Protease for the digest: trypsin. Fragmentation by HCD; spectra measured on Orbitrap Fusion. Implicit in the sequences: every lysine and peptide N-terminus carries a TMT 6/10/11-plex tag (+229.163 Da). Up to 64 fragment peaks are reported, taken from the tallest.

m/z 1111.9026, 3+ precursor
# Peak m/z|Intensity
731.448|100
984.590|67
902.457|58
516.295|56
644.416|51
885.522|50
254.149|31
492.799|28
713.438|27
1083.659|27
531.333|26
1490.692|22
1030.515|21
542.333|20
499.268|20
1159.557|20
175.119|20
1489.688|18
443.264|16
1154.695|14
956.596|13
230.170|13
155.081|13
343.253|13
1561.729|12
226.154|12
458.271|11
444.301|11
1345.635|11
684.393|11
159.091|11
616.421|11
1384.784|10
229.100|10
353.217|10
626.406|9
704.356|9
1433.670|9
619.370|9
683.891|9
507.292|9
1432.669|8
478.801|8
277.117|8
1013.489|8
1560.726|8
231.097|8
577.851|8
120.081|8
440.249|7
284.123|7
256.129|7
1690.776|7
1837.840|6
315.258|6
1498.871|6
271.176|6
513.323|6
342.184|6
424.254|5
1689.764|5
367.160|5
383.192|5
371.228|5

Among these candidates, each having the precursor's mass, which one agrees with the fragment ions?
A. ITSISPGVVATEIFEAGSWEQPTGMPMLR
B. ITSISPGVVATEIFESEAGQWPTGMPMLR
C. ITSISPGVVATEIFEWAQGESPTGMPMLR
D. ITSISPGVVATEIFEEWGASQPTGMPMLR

A = ITSISPGVVATEIFEAGSWEQPTGMPMLR.

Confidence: very strong, 99%
Assigned peaks:
* 175.119 = y1
* 516.295 = y4
* 704.356 = y6
* 902.457 = y8
* 1030.515 = y9
* 1159.557 = y10
* 1345.635 = y11
* 1432.669 = y12
* 1489.688 = y13
* 1560.726 = y14
* 1689.764 = y15
* 343.253 = b1
* 444.301 = b2
* 531.333 = b3
* 644.416 = b4
* 731.448 = b5
* 885.522 = b7
* 984.590 = b8
* 1083.659 = b9
* 1154.695 = b10
* 1384.784 = b12
* 271.176 = y2-NH3
* 499.268 = y4-NH3
* 1013.489 = y9-NH3
* 513.323 = b3-H2O
* 626.406 = b4-H2O
* 713.438 = b5-H2O
* 315.258 = a1
* 616.421 = a4
* 956.596 = a8
* 155.081 = internal PG
* 229.100 = internal MP
* 231.097 = internal TE
* 254.149 = internal PGV
* 256.129 = internal PTG
* 277.117 = internal FE
* 342.184 = internal PML
* 353.217 = internal PGVV
* 371.228 = internal VVAT
* 424.254 = internal PGVVA
* 120.081 = F immonium
* 159.091 = W immonium
* 230.170 = intact tag
* 1433.670 = y12 13C
* 1490.692 = y13 13C
* 1561.729 = y14 13C
* 1690.776 = y15 13C